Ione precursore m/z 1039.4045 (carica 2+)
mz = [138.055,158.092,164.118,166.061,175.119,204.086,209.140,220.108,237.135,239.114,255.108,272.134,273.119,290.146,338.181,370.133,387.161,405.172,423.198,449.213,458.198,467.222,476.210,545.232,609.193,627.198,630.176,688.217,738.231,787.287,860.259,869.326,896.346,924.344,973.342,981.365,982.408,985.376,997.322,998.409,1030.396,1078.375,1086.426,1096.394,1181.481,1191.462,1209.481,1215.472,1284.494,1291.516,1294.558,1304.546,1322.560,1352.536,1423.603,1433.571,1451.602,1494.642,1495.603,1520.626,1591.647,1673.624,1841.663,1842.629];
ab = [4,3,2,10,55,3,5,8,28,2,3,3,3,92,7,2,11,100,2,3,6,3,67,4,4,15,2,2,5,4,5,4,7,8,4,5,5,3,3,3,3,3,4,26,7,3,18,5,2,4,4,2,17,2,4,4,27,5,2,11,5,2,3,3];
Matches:
* VHTEC(cam)C(cam)HGDLLEC(triox)ADDR [90%]
Mods: carbamidomethylation on C5, carbamidomethylation on C6 and trioxidation on C13; Elemental formula: C79H124N26O34S3; Error: +0.4 ppm; Explained intensity: 85%; Species: Homo sapiens; Measured neutral mass: 2076.794 Da; Order taken from the database: V1-H2
What each peak is:
- 175.12: y1
- 290.15: y2
- 405.17: y3
- 476.21: y4
- 627.20: y5
- 869.33: y7
- 982.41: y8
- 1291.52: y11
- 1841.66: y15
- 237.14: b2
- 338.18: b3
- 467.22: b4
- 787.29: b6
- 924.34: b7
- 981.37: b8
- 1096.39: b9
- 1209.48: b10
- 1322.56: b11
- 1451.60: b12
- 1673.62: b14
- 158.09: y1-17
- 272.13: y2-18
- 273.12: y2-17
- 387.16: y3-18
- 458.20: y4-18
- 609.19: y5-18
- 738.23: y6-18
- 449.21: b4-18
- 1078.38: b9-18
- 1191.46: b10-18
- 1304.55: b11-18
- 209.14: a2
- 896.35: a7
- 1181.48: a10
- 1294.56: a11
- 1423.60: a12
- 1030.40: parent-18^2+
- 239.11: HT internal
- 423.20: HGDL internal

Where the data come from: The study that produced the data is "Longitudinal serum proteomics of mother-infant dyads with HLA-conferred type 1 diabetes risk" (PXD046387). Biological source: Homo sapiens. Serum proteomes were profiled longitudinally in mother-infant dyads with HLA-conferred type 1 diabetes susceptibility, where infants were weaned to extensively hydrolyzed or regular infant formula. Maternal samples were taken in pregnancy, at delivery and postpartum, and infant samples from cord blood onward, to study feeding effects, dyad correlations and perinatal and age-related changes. Sample conditions: material: cord blood serum; clinical group: HLA-conferred type 1 diabetes risk; time: birth. Digested with trypsin. Recorded with HCD fragmentation (instrument: Q Exactive HF).